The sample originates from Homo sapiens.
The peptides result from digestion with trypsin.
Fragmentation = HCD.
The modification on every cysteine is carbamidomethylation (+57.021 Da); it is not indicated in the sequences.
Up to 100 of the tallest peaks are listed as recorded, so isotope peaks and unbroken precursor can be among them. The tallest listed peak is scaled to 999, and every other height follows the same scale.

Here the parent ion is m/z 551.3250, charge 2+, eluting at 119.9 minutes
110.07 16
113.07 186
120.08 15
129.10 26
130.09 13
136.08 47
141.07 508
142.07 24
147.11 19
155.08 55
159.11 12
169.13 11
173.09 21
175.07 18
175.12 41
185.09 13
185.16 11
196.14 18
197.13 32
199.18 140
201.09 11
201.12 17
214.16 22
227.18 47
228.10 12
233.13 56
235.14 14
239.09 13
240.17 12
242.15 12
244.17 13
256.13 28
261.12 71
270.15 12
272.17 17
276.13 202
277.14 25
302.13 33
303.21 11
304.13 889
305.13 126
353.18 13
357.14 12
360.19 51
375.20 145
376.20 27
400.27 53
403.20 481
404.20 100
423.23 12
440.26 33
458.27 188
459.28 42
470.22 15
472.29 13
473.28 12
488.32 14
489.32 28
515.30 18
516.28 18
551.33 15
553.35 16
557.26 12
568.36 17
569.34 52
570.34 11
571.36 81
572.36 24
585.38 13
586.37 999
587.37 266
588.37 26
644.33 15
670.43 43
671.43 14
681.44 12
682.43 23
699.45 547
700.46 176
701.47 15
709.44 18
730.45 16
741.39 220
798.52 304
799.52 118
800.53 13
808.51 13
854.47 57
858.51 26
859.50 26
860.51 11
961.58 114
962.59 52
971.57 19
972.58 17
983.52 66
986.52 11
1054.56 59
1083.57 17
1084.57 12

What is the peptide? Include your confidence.
1. (+43.01)-PYVLPSVRK	secure, 99%

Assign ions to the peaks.
a1+ (113.07), y1-H2O+ (129.10), y1-NH3+ (130.09), imm Y (136.08), b1+ (141.07), b1+ 13C (142.07), y1+ (147.11), int(PS) (185.09), a2+ (276.13), a2+ 13C (277.14), y2+ (303.21), b2+ (304.13), b2+ 13C (305.13), a3+ (375.20), a3+ 13C (376.20), b3+ (403.20), b3+ 13C (404.20), int(PSVR) (440.26), y4-NH3+ (472.29), int(YVLP) (473.28), y4+ (489.32), b4+ (516.28), y5-H2O+ (568.36), y5-NH3+ (569.34), y5-NH3+ 13C (570.34), y5+ (586.37), y5+ 13C (587.37), y5+ 13C2 (588.37), y6-H2O+ (681.44), y6-NH3+ (682.43), y6+ (699.45), y6+ 13C (700.46), y7+ (798.52), y7+ 13C (799.52), y7+ 13C2 (800.53), y8+ (961.58), y8+ 13C (962.59)
Probable co-eluting peptide: LLSSVTAELPEDKPR (3+), giving y1+ (175.12), b2+ (227.18), y2+ (272.17), y3+ (400.27), y4+ (515.30), y5+ (644.33), y6+ (741.39), y7+ (854.47), y8+ (983.52), y9+ (1054.56)